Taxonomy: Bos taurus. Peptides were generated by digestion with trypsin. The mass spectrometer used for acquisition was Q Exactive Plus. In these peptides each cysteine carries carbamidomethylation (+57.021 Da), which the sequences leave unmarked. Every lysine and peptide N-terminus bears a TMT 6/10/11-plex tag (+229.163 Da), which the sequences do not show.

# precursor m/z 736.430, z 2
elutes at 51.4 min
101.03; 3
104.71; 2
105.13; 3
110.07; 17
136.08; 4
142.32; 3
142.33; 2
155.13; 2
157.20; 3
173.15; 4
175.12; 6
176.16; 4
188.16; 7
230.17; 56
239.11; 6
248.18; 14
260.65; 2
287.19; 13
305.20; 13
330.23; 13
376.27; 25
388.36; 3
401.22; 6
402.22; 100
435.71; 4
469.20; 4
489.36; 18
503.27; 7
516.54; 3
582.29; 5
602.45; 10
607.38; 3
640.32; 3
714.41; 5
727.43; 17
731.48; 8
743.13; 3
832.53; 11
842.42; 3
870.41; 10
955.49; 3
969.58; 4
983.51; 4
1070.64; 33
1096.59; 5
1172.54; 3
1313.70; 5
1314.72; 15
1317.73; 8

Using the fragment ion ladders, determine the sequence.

The precursor ion (m/z 736.430, charge 2+) has a neutral mass of 1470.845 Da.

y series, C-terminal end first, starting from the mass of water plus a proton (19.018):
y1 376.27: +357.25 = K(+229.16)
y2 489.36: +113.09 = L/I
y3 602.45: +113.09 = L/I
y4 731.48: +129.03 = E
y5 832.53: +101.05 = T
y7 1070.64: +238.11 = possibly H + T
MH+ exceeds the last y ion by 401.21, corresponding to possibly D + G, after taking off the terminal +229.16

b series read N-terminus first; origin at a proton (1.007):
b1 287.19: +286.18 = G with the terminal +229.16
b2 402.22: +115.03 = tentatively D
b3 503.27: +101.05 = T
b4 640.32: +137.05 = H
b6 870.41: +230.09 = possibly E + T, or M + V
b8 1096.59: +226.18 = tentatively L/I + L/I
What remains between the final b ion and the whole peptide (MH+, less water)? 357.25 = K(+229.16)

Reading, N- to C-terminus: G<gap 115.03>THTELLK (unresolved stretches are given as masses). I and L are not distinguished.

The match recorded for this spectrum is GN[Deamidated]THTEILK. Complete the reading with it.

Gap 115.03 -> N[Deamidated] (115.027)
Calculated mass 1470.845 Da; observed 1470.845 Da.

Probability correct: 0.99
Fragment matches: Imm-H (110.07) | intact tag (230.17) | int. TH (239.11) | b1 (287.19) | y1 (376.27) | b2 (402.22) | b6^2 (435.71) | int. THTE (469.20) | y2 (489.36) | b3 (503.27) | y3 (602.45) | b4 (640.32) | p-H2O^2 (727.43) | y4 (731.48) | y5 (832.53) | a6 (842.42) | b6 (870.41) | y7 (1070.64) | b8 (1096.59)